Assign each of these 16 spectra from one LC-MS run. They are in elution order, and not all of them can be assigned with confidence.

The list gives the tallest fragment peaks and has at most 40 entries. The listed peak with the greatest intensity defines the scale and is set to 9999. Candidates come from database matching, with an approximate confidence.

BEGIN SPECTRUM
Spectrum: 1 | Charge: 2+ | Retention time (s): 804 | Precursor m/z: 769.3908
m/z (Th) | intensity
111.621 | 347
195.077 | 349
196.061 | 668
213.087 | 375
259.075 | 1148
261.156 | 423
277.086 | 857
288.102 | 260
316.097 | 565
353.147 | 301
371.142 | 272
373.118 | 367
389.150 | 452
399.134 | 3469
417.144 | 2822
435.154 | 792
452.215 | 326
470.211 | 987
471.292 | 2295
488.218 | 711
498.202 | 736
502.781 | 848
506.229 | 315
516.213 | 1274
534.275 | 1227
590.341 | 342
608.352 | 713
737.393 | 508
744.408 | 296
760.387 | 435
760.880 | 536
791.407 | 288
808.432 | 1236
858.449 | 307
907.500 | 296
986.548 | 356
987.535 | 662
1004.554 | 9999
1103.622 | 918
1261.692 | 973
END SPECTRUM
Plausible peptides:
* EM(ox)GTVPVAEHPLNK (prob. 99%)
Fragment ions: y9 = 1004.554; b4-H2O = 417.144; y4 = 471.292; b5-H2O = 516.213; y7 = 808.432; b2-H2O = 259.075; y12 = 1261.692; y10 = 1103.622; b2 = 277.086; y9++ = 502.781; b4 = 435.154; y5 = 608.352; y9-NH3 = 987.535; b3-H2O = 316.097; precursor-NH3++ = 760.880; y6 = 737.393; precursor-H2O++ = 760.387; y2 = 261.156; b2-CH4SO = 213.087; y9-H2O = 986.548; y8 = 907.500; y7-NH3 = 791.407

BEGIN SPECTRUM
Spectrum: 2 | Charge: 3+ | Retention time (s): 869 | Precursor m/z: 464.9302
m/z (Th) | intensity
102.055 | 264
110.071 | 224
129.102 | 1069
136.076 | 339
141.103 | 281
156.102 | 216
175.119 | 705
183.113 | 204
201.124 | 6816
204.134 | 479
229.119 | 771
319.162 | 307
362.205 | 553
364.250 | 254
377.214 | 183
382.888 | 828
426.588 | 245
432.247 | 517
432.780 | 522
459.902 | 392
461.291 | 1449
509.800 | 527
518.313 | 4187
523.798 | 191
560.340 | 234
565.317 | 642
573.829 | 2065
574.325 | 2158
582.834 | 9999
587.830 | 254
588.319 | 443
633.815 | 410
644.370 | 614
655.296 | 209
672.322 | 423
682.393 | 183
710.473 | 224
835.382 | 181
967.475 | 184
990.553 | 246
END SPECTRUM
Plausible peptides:
* DIENGHALIVRR (prob. 99%)
Fragment ions: y10++ = 582.834; a2 = 201.124; y9++ = 518.313; y10-NH3++ = 574.325; y10-H2O++ = 573.829; y8++ = 461.291; b2 = 229.119; y1 = 175.119; y9-NH3++ = 509.800; y7++ = 432.780; imm(E) = 102.055; y6++ = 364.250; y11+++ = 426.588; y6-NH3 = 710.473; imm(H) = 110.071

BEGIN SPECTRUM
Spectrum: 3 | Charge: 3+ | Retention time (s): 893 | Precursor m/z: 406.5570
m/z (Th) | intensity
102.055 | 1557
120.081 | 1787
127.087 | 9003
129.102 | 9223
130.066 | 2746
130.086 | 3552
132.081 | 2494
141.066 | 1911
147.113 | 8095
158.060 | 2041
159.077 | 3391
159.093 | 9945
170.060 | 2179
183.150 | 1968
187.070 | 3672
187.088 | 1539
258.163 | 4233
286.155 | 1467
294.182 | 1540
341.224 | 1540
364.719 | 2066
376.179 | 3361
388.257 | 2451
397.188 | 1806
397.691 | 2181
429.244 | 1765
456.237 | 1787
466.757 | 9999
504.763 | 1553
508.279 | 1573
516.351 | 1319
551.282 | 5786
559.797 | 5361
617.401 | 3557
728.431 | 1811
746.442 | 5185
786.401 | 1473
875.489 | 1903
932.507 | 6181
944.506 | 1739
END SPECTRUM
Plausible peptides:
* VWGEETKLQK (prob. 99%)
Fragment ions: y8++ = 466.757; imm(W) = 159.093; y1-H2O = 129.102; y1 = 147.113; y8 = 932.507; y9-NH3++ = 551.282; y9++ = 559.797; y6 = 746.442; a2 = 258.163; y5 = 617.401; y1-NH3 = 130.086; y3 = 388.257; y6-H2O++ = 364.719; y7 = 875.489; y6-H2O = 728.431; y7-H2O++ = 429.244; imm(E) = 102.055; b2 = 286.155; y4 = 516.351

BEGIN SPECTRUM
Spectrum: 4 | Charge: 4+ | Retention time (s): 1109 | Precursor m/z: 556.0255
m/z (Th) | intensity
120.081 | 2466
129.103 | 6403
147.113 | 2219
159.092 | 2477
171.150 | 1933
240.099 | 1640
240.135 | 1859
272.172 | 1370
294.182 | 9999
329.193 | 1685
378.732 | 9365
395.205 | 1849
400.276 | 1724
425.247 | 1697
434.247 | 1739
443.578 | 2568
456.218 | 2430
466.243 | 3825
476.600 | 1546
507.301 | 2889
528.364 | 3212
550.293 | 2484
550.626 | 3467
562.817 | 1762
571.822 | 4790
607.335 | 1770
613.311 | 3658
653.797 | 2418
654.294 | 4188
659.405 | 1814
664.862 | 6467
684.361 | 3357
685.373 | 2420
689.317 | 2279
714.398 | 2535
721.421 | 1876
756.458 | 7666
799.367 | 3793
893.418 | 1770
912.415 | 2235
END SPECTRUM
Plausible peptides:
* KRDLETTASIEEHQFM(ox)NR (prob. 60%)
Fragment ions: imm(F) = 120.081; y15++++ = 456.218; y10++ = 653.797; y11++ = 689.317

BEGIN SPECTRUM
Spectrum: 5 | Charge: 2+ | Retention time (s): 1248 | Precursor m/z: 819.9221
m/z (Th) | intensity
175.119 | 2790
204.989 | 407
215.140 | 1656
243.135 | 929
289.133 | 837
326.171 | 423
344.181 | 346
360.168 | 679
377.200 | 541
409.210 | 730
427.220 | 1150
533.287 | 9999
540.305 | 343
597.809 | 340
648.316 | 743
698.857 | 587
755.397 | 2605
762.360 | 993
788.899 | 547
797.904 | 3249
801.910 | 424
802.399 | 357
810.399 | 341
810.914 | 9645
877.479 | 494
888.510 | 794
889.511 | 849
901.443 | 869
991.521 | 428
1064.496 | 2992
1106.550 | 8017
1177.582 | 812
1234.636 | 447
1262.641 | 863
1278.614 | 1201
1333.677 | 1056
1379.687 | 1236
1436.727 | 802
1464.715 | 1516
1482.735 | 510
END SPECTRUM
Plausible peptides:
* EITTIYRNDGVAMR (prob. 99%)
Fragment ions: y5 = 533.287; precursor-H2O++ = 810.914; b9 = 1106.550; y9-NH3 = 1064.496; y1 = 175.119; y13++ = 755.397; a2 = 215.140; b13 = 1464.715; y12-NH3 = 1379.687; b4-H2O = 427.220; b12 = 1333.677; y7 = 762.360; b2 = 243.135; b11 = 1262.641; y2-NH3 = 289.133; y10-NH3 = 1177.582; a13 = 1436.727; y6 = 648.316; y3-NH3 = 360.168; y12++ = 698.857; y3 = 377.200; b7 = 877.479; b8 = 991.521; b3-H2O = 326.171; b3 = 344.181; b5-H2O = 540.305; y10++ = 597.809

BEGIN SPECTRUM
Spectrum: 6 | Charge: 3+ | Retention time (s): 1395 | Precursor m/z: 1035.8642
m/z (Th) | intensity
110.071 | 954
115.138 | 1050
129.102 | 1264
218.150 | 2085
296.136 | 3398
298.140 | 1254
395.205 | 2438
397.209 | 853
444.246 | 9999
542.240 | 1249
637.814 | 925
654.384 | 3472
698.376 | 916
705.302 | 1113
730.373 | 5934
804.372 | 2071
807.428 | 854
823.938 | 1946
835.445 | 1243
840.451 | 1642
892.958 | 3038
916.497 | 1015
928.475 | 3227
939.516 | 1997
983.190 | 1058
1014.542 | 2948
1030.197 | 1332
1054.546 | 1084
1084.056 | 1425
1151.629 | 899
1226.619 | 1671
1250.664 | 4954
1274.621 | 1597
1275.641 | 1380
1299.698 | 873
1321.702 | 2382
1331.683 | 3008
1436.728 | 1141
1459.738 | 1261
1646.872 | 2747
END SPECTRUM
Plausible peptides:
* TGHVM(ox)YVKDQVGKPLDAPVDVGEPIPEAK (prob. 90%)
Fragment ions: y4 = 444.246; b13++ = 730.373; y12 = 1250.664; y6 = 654.384; b3 = 296.136; b17++ = 928.475; b16++ = 892.958; b25++ = 1331.683; precursor-CH4SO+++ = 1014.542; y16 = 1646.872; b4 = 395.205; y13 = 1321.702; y2 = 218.150; b7 = 804.372; y9 = 939.516; y16++ = 823.938; b23++ = 1226.619; y8 = 840.451; b11 = 1274.621; b20++ = 1084.056; precursor-NH3+++ = 1030.197; y1-H2O = 129.102; b13 = 1459.738; internal-PEA = 298.140; b5 = 542.240; b15++ = 835.445; y14 = 1436.728; b6 = 705.302; y10 = 1054.546; y18++ = 916.497; imm(H) = 110.071; b11++ = 637.814; y22++ = 1151.629; internal-PLDA = 397.209

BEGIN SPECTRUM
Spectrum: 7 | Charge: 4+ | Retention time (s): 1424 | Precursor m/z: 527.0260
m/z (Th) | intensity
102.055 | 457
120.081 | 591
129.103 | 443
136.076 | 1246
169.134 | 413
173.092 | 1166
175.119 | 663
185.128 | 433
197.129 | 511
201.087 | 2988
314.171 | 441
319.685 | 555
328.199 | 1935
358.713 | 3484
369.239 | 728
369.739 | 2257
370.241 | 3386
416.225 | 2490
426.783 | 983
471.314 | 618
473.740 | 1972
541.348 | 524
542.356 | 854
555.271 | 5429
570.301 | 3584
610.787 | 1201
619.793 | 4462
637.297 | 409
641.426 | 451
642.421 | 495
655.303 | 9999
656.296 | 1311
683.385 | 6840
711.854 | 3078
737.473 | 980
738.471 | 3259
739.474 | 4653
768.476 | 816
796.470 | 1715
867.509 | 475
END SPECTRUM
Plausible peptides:
* LRENGLIAEYDDSGAIGRR (prob. 99%)
Fragment ions: b6 = 683.385; y10++ = 555.271; y11++ = 619.793; b5 = 570.301; y7++ = 358.713; y13++ = 711.854; internal-AE = 201.087; y8++ = 416.225; y9++ = 473.740; b7 = 796.470; imm(Y) = 136.076; y11-H2O++ = 610.787; internal-AE-CO = 173.092; a7 = 768.476; y1 = 175.119; b8 = 867.509; imm(E) = 102.055; internal-IAE = 314.171; internal-IA = 185.128

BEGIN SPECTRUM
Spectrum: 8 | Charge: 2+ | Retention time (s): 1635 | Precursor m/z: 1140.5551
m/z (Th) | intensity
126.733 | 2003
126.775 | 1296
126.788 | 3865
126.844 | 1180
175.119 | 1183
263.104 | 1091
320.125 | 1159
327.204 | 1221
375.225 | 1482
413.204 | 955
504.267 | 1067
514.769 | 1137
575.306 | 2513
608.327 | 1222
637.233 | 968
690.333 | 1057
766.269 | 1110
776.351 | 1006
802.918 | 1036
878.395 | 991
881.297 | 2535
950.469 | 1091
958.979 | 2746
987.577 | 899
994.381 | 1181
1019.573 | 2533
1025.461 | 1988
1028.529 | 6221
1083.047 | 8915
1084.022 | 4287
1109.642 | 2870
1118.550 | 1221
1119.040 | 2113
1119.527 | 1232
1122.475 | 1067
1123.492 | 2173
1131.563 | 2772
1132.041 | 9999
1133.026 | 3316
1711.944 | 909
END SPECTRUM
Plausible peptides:
* DFTPSEVVVYDKYENRYR (prob. 90%)
Fragment ions: precursor-NH3++ = 1132.041; y17++ = 1083.047; y7 = 1028.529; precursor-H2O++ = 1131.563; y15++ = 958.979; b10-H2O = 1119.527; y4 = 608.327; y1 = 175.119; b2 = 263.104; y15-NH3++ = 950.469; b7 = 776.351; internal-PSEV = 413.204

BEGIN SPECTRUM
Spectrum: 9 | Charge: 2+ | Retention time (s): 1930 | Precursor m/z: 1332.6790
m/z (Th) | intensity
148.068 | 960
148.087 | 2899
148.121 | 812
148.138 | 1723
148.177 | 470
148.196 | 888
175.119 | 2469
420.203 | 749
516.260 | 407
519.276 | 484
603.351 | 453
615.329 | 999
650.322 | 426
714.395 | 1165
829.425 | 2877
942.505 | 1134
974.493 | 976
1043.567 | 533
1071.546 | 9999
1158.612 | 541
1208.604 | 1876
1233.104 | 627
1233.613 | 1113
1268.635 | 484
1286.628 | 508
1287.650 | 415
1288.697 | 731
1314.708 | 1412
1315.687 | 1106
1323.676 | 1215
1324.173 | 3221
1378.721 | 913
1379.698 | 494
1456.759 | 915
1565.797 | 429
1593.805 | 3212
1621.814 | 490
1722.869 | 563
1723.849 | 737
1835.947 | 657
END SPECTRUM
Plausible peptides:
* KAGQMVVDITGGEGIHPPNLMVGGMR (prob. 99%)
Fragment ions: y10 = 1071.546; precursor-NH3++ = 1324.173; b16 = 1593.805; b8 = 829.425; y1 = 175.119; y11 = 1208.604; precursor-H2O++ = 1323.676; b7 = 714.395; b9 = 942.505; y24++ isotope = 1233.613; b6 = 615.329; y9 = 974.493; b15 = 1456.759; y13 = 1378.721; y4 = 420.203; y18 = 1835.947; y24++ = 1233.104; y17 = 1722.869; b10 = 1043.567; b13 = 1286.628; y16 = 1621.814; y5 = 519.276; y25++ = 1268.635; y6 = 650.322; b5 = 516.260

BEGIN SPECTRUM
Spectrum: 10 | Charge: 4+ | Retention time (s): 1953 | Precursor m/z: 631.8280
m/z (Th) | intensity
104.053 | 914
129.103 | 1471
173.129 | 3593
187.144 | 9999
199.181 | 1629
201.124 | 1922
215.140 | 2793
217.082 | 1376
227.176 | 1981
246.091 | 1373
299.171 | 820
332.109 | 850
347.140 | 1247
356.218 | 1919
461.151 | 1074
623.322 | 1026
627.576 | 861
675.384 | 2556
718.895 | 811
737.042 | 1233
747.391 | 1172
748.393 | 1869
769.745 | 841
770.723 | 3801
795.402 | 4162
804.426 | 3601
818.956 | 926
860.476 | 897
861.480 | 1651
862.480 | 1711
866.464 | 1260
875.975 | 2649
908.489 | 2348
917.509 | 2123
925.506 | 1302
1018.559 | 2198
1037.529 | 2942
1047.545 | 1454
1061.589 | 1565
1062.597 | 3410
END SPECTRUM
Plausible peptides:
* TLTDDEVNSIKENAKNYLELSK (prob. 90%)
Fragment ions: a2 = 187.144; y20+++ = 770.723; b2 = 215.140; y15++ = 875.975; internal-LEL = 356.218; y1-H2O = 129.103; y18++ = 1047.545; y16++ = 925.506; y7 = 866.464; y19+++ = 737.042; internal-TDDE = 461.151; y14++ = 818.956; precursor-NH3++++ = 627.576; internal-TDD = 332.109; y12++ = 718.895
Apparently also in the isolation window: MNTLEGIFNPK, charge 2, m/z 632.33; its peaks: b2 = 246.091; b3 = 347.140; y6 = 675.384; y7 = 804.426; y8 = 917.509; y9 = 1018.559

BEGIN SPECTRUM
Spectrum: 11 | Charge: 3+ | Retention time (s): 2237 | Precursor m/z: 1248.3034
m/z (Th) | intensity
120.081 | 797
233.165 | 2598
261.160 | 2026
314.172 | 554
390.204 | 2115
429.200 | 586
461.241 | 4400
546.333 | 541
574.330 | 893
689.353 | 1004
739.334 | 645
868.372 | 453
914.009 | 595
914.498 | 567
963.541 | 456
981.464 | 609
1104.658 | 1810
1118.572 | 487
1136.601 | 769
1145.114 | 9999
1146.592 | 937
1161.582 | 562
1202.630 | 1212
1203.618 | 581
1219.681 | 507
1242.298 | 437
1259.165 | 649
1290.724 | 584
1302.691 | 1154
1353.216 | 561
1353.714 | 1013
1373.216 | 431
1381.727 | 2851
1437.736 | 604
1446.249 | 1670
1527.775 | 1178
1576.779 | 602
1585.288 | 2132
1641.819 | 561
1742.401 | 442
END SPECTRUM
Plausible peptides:
* FIEAIDYEGTSLDPHEVFFNKADGKNYILAGIR (prob. 99%)
Fragment ions: y20++ = 1145.114; b4 = 461.241; y25++ = 1381.727; a2 = 233.165; y28++ = 1585.288; b3 = 390.204; b2 = 261.160; y10 = 1104.658; y26++ = 1446.249; y21++ = 1202.630; y27++ = 1527.775; y23++ = 1302.691; y24++ isotope = 1353.714; b6 = 689.353; b5 = 574.330; imm(F) = 120.081; y20-NH3++ = 1136.601; y22++ = 1259.165; b8 = 981.464; y26-NH3++ = 1437.736; y28-NH3++ = 1576.779; y16++ = 914.009; internal-EAID = 429.200; y12 = 1290.724; y31+++ = 1161.582; y29++ = 1641.819; y24++ = 1353.216; internal-IEA = 314.172; a5 = 546.333; y11 = 1219.681; y30+++ = 1118.572; y17++ = 963.541; precursor-H2O+++ = 1242.298; y25-NH3++ = 1373.216

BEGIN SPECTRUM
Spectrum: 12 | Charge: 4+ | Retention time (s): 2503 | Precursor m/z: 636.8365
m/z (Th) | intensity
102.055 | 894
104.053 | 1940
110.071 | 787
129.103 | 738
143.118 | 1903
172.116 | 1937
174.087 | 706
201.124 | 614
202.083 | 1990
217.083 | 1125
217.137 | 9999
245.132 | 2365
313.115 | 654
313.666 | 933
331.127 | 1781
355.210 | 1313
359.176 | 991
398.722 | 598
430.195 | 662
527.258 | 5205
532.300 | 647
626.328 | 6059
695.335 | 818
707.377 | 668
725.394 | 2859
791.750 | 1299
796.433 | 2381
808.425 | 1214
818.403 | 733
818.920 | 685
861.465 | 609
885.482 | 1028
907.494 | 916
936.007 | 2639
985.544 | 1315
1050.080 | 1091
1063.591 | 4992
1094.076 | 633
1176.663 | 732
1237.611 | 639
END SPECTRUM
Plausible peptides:
* MINSEVTDLVEHLPGIAVVGDHAK (prob. 99%)
Fragment ions: a2 = 217.137; y6 = 626.328; y5 = 527.258; y11 = 1063.591; y7 = 725.394; y18++ = 936.007; y8 = 796.433; b2 = 245.132; internal-NS = 202.083; imm(M) = 104.053; internal-NSE = 331.127; y19++ = 985.544; y3 = 355.210; internal-SE = 217.083; y17++ = 885.482; b3 = 359.176; y6++ = 313.666; imm(E) = 102.055; imm(H) = 110.071; y1-H2O = 129.103; b15++ = 818.403; y12 = 1176.663; internal-NS-CO = 174.087; y7-H2O = 707.377; internal-NSEV = 430.195; internal-NSE-H2O = 313.115; y11++ = 532.300; y2-NH3 = 201.124; y8++ = 398.722

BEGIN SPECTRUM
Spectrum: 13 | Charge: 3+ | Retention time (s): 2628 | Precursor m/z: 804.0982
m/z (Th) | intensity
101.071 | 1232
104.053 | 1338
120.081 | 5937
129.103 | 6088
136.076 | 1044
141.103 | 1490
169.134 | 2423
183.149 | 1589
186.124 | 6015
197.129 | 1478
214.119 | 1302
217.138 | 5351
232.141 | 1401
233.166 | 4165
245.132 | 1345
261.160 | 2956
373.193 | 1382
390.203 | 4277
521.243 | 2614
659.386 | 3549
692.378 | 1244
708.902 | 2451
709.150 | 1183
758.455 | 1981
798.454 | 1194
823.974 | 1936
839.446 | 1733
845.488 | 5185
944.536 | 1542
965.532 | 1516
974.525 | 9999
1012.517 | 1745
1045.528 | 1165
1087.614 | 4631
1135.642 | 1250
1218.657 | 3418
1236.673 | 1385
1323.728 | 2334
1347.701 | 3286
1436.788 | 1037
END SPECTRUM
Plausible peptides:
* MIQFDEPILSTGLYDLEVAKK (prob. 90%)
Fragment ions: y1-H2O = 129.103; imm(F) = 120.081; a2 = 217.138; y11-H2O = 1218.657; y12 = 1323.728; y15++ = 823.974; y8 = 965.532; y11 = 1236.673; b3 = 373.193; b2 = 245.132; imm(M) = 104.053; y10 = 1135.642; imm(Q) = 101.071; imm(Y) = 136.076; y13 = 1436.788

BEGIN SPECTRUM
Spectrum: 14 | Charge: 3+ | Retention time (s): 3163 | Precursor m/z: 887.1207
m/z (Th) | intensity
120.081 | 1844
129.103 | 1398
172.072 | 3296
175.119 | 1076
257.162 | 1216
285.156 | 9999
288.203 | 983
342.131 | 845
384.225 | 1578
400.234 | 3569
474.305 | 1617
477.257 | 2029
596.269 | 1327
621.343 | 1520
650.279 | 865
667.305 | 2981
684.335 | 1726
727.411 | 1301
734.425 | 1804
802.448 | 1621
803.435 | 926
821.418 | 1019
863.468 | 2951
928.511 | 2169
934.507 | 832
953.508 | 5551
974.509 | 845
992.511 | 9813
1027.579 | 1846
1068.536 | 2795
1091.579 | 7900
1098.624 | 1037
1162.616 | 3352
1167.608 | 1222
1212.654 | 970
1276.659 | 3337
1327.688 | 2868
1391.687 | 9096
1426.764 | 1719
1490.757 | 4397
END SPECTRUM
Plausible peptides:
* SSTGPNFLVNLSQFVDPEDIVPGAR (prob. 90%)
Fragment ions: y9 = 953.508; y4 = 400.234; y10 = 1068.536; y9++ = 477.257; imm(F) = 120.081; y7 = 727.411; y11 = 1167.608; y1 = 175.119; internal-DPE = 342.131
Apparently also in the isolation window: NGLVDNAVEELM(ox)SVLR, charge 2, m/z 887.96; its peaks: b2 = 172.072; b3 = 285.156; y2 = 288.203; b4 = 384.225; y4 = 474.305; y5 = 621.343; b7 = 684.335; y6 = 734.425; y7 = 863.468; y8 = 992.511; y9 = 1091.579; y10 = 1162.616; y11 = 1276.659; y12 = 1391.687; y13 = 1490.757

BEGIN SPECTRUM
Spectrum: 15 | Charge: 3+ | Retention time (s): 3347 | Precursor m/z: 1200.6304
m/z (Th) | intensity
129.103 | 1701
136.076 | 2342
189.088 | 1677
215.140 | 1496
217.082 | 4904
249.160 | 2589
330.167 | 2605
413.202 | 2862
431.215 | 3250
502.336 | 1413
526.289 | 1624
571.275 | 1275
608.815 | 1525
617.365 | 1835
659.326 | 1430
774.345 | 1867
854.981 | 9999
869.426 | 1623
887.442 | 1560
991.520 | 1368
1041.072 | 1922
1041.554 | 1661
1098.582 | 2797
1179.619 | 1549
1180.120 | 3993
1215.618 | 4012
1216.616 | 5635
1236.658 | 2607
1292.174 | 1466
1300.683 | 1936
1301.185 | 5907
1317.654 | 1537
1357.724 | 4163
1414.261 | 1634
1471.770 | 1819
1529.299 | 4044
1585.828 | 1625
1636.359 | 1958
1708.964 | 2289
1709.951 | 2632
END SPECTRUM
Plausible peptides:
* SEITLDDLIELYDSNGLPPEIVKDVVDDLNKK (prob. 90%)
Fragment ions: y15++ = 854.981; b2 = 217.082; y21++ isotope = 1180.120; b4 = 431.215; b4-H2O = 413.202; b3 = 330.167; imm(Y) = 136.076; y15 = 1708.964; y23++ = 1300.683; y5 = 617.365; y1-H2O = 129.103; a2 = 189.088; b5-H2O = 526.289; b8-H2O = 869.426; b8 = 887.442; y21++ = 1179.619; internal-IT = 215.140; y23-NH3++ = 1292.174; b6 = 659.326; y4 = 502.336

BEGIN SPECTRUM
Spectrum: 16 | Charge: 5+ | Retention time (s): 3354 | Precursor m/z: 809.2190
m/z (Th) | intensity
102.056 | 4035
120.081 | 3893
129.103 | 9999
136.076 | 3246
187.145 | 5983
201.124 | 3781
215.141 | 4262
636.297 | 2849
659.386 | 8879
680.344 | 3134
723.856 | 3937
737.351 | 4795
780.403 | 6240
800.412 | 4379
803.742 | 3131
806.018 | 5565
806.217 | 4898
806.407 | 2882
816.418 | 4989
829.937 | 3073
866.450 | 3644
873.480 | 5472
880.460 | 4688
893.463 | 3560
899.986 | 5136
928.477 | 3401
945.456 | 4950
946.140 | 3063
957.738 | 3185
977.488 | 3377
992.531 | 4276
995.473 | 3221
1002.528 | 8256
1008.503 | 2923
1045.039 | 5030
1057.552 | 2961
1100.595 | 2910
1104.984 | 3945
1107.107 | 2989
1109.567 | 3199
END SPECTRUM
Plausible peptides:
* TINHAIENVSKMMENLKSEITVLSDELEDVGEGLKR (prob. 90%)
Fragment ions: y6 = 659.386; y9 = 1002.528; y14++ = 780.403; a2 = 187.145; y8 = 873.480; y19++ = 1045.039; y16++ = 880.460; b9 = 992.531; b2 = 215.141; imm(E) = 102.056; y13++ = 723.856; internal-TV = 201.124; b8 = 893.463; y17-NH3++ = 928.477; b17++ = 977.488; y12++ = 680.344; y15++ = 829.937

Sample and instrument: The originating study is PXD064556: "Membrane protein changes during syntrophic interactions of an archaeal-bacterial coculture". Species listed for the study: Nitratidesulfovibrio vulgaris str. Hildenborough and Methanococcus maripaludis S2. Sample details: treatment: monoculture; material: whole cells; medium: CCMA medium, anaerobic, 37 °C; time: stationary phase. Proteolysis was carried out with trypsin. The spectra come from Orbitrap Exploris 480, and fragmentation was by HCD.